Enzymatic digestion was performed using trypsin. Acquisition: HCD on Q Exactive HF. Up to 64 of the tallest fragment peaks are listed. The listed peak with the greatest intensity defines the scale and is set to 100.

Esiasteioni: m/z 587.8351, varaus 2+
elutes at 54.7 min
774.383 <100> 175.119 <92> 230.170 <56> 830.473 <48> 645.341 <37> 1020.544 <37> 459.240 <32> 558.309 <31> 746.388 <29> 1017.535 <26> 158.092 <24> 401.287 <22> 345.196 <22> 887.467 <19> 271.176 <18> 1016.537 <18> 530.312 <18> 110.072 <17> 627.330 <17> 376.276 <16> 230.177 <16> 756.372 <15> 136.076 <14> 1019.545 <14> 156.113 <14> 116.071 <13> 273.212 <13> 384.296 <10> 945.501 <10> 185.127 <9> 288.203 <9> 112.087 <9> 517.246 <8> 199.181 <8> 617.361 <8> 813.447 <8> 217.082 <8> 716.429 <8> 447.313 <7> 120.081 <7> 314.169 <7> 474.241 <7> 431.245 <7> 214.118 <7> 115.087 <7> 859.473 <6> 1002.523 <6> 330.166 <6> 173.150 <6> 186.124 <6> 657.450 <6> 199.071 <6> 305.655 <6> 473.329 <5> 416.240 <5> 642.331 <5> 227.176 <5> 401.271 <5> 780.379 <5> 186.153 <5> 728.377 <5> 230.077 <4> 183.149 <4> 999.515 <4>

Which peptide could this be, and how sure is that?
(+229.16)-DNVSEILR
ID confidence: almost certain, 99%

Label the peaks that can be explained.
112.087 R-NH3 immonium, 158.092 y1-NH3, 175.119 y1, 186.124 internal NV-CO, 199.071 internal SE-H2O, 199.181 internal IL-CO, 214.118 internal NV, 217.082 internal SE, 227.176 internal IL, 230.170 whole tag, 271.176 y2-NH3, 288.203 y2, 330.166 internal SEI, 345.196 b1, 401.287 y3, 431.245 a2, 459.240 b2, 530.312 a3, 558.309 b3, 617.361 y5, 627.330 b4-H2O, 645.341 b4, 716.429 y6, 746.388 a5, 756.372 b5-H2O, 774.383 b5, 813.447 y7-NH3, 830.473 y7, 859.473 a6, 887.467 b6

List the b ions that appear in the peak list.
b1, b2, b3, b4, b5 and b6.

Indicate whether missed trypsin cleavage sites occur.
No site was missed.